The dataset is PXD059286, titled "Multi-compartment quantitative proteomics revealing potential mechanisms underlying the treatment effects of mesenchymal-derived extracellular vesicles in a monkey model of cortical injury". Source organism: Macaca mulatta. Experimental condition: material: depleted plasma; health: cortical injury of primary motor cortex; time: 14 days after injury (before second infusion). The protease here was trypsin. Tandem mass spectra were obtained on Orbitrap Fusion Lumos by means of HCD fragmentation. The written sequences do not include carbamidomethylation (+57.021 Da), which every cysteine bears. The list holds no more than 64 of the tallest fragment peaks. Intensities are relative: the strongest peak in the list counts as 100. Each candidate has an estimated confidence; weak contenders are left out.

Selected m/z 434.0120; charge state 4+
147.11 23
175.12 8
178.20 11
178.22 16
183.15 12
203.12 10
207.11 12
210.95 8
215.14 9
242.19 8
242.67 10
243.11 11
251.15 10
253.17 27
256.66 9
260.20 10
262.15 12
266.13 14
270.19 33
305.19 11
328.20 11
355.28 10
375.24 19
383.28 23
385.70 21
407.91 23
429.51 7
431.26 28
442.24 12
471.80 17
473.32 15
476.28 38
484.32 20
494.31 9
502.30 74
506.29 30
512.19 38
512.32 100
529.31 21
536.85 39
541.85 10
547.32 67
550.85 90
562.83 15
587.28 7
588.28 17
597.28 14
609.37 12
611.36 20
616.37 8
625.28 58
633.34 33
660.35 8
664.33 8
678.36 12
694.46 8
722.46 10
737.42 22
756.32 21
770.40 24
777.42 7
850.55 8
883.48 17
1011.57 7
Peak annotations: 147.11 = y1, 260.20 = y2, 431.26 = y4, 502.30 = y5, 633.34 = y6, 770.40 = y7, 385.70 = y7^2, 883.48 = y8, 442.24 = y8^2, 1011.57 = y9, 506.29 = y9^2, 562.83 = y10^2, 611.36 = y11^2, 407.91 = y11^3, 270.19 = b2, 383.28 = b3, 512.32 = b4, 256.66 = b4^2, 609.37 = b5, 305.19 = b5^2, 722.46 = b6, 850.55 = b7, 550.85 = b9^2, 616.37 = b10^2, 737.42 = b13^2, 242.19 = y2-H2O, 253.17 = b2-NH3, 494.31 = b4-H2O, 473.32 = b8-H2O^2, 541.85 = b9-H2O^2, 355.28 = a3, 484.32 = a4, 694.46 = a6, 429.51 = precursor-H2O^4, 243.11 = AGN internal, 251.15 = LH internal
Rank 1: LRLEPLKLHMAGNLK 99%
Formula: C78H137N23O19S
Cleavages seen: 12 of 14
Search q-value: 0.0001
Precursor neutral mass: 1732.019 Da
Further peaks fit a co-eluting peptide: HQMDLMATLSR, charge 3, m/z 434.88; its peaks: 175.12 = y1, 262.15 = y2, 266.13 = b2, 375.24 = y3, 476.28 = y4, 512.19 = b4, 547.32 = y5, 625.28 = b5, 678.36 = y6, 756.32 = b6